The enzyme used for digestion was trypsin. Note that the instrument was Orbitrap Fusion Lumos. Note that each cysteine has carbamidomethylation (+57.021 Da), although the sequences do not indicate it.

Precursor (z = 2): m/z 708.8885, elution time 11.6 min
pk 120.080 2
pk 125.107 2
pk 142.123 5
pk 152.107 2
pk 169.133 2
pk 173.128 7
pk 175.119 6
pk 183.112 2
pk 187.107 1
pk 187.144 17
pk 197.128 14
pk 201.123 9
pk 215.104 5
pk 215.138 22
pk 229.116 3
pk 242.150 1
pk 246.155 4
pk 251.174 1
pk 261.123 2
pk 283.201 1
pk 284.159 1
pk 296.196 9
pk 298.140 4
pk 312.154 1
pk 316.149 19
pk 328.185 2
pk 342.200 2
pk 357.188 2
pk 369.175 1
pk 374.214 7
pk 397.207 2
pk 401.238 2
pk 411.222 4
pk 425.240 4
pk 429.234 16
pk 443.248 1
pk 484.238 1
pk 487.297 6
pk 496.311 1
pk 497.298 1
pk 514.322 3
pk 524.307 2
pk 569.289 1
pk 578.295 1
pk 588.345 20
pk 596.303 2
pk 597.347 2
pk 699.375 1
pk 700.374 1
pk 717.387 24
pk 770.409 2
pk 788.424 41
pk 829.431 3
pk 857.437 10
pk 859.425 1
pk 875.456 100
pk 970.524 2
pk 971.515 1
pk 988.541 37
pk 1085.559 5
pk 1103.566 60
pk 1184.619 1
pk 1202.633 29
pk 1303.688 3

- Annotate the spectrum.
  {"175.119": "y1", "187.144": "a2", "197.128": "b2-18", "215.138": "b2", "246.155": "y2", "298.140": "int DLS-18", "316.149": "int DLS", "357.188": "y3-17", "374.214": "y3", "429.234": "int LSVE", "443.248": "int VETL", "487.297": "y4", "588.345": "y5", "699.375": "y6-18", "717.387": "y6", "829.431": "b8", "1184.619": "y11-18", "1202.633": "y11", "1303.688": "y12"}

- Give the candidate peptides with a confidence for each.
  ITADLSVETLQAR
ID confidence: very high
Next best: none

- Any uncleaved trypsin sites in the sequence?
  No site was missed.

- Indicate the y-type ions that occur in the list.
  y1, y2, y3, y4, y5, y6, y11 and y12.